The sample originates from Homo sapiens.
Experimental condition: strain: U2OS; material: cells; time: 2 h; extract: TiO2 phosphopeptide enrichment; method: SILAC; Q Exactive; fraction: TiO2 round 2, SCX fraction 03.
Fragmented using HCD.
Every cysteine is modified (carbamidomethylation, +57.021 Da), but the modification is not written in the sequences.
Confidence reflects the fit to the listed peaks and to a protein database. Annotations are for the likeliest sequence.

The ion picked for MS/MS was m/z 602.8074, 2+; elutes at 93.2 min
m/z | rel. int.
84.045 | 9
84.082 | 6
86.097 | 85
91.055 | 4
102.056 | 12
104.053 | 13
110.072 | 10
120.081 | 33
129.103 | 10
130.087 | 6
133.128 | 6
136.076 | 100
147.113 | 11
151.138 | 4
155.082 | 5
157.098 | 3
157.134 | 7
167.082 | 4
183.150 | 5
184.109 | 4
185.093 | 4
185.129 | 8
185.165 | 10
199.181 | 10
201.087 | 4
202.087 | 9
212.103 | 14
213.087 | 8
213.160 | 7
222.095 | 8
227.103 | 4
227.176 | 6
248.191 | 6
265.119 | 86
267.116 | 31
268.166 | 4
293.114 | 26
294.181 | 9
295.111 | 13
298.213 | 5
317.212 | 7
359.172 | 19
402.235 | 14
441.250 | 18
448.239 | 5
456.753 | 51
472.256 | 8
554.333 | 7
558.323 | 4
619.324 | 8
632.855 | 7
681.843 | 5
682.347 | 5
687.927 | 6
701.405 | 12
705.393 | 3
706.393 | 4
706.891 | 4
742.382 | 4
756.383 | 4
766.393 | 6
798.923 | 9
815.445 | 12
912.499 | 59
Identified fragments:
147.113 → y1 +K
294.181 → y2 +F
441.250 → y3 +F
554.333 → y4 +I
701.405 → y5 +F
815.445 → y6 +N
912.499 → y7 +P
456.753 → y7++
293.114 → b2 +YE
129.103 → y1-H2O
130.087 → y1-NH3
448.239 → y7-NH3++
265.119 → a2
184.109 → int(PN-CO)
212.103 → int(PN)
227.103 → int(EP)
359.172 → int(PNF)
472.256 → int(PNFI)
619.324 → int(PNFIF)
766.393 → int(PNFIFF)
84.045 → E-H2O immonium
84.082 → K-NH3 immonium
86.097 → L/I immonium
102.056 → E immonium
120.081 → F immonium
136.076 → Y immonium
Proposed peptide: YEPNFIFFK
Chance of being right: 0.99
Calculated monoisotopic mass: 1203.5964 Da
Matched intensity: 70%
Backbone bonds with an ion: 7 of 8
Protein's organism: Homo sapiens
Observed mass: 1203.600 Da
Order not fixed by the main ion series: Y1-E2